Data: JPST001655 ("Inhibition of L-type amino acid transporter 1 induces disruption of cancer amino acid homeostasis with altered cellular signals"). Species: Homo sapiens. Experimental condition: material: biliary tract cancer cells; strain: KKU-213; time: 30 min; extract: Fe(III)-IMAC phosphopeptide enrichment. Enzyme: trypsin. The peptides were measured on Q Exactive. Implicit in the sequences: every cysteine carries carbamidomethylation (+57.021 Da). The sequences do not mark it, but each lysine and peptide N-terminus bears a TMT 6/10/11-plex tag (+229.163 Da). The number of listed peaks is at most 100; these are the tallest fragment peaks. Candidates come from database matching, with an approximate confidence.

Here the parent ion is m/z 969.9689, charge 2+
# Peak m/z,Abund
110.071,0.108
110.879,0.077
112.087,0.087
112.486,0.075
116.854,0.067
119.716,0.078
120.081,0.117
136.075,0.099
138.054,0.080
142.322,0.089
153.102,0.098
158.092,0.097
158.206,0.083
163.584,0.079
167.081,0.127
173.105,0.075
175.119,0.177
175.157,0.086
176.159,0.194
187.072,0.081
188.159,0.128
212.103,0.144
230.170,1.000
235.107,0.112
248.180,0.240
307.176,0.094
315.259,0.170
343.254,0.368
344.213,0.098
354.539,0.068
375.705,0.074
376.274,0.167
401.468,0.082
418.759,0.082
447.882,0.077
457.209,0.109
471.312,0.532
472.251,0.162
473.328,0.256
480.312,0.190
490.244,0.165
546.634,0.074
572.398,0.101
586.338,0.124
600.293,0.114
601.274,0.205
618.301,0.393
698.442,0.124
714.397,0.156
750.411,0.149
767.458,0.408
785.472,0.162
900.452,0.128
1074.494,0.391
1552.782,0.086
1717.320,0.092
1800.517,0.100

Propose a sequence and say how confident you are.
LQINS[Phospho]PPFDQPMSR [99%]

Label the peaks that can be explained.
112.087: R-NH3 immonium; 120.081: F immonium; 158.092: y_1-NH3+; 175.119: y_1+; 230.170: intact tag; 315.259: a_1+; 343.254: b_1+; 457.209: int. PPFD; 471.312: b_2+; 490.244: y_4+; 600.293: y_5-H2O+; 601.274: y_5-NH3+; 618.301: y_5+; 698.442: b_4+; 767.458: b_5-H3PO4+; 1074.494: y_9+

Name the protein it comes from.
Cyclin-dependent kinase 17 (CDK17, Q00537), residues 161 to 174.